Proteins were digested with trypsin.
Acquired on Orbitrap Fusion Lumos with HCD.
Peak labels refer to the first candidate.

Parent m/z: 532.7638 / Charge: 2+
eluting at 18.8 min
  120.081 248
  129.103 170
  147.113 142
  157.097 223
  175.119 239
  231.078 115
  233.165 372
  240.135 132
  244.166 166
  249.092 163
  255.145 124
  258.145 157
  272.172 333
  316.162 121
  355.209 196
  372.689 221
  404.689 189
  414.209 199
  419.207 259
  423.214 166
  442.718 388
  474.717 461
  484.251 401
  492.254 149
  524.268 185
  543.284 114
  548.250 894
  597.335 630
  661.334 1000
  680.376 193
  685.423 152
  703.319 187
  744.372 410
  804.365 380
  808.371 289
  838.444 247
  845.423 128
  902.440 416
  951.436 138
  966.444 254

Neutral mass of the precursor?
The m/z less the proton mass (1.00728), all multiplied by 2, is 1063.513 Da.

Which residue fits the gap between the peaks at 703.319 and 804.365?
The match is threonine (T): gap 101.046, residue mass 101.048.

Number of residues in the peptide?
9 residues in total.

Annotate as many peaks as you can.
147.11: y1 +K
244.17: y2 +P
543.28: y5 +NAN
703.32: y6 +C[+57.0215]
804.37: y7 +T
951.44: y8 +F
129.10: y1-H2O
233.17: a2
120.08: F immonium

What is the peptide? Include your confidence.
{"IFTC[+57.0215]NANPK": "near certain, 99%"}
Probably co-isolated: VGTM[+15.9949]IEM[+15.9949]PR/2 at m/z 533.26, with b2 157.10, y1 175.12, b3 258.15, y2 272.17, y3 419.21, y4 548.25, y5 661.33, y6 808.37, y8 966.44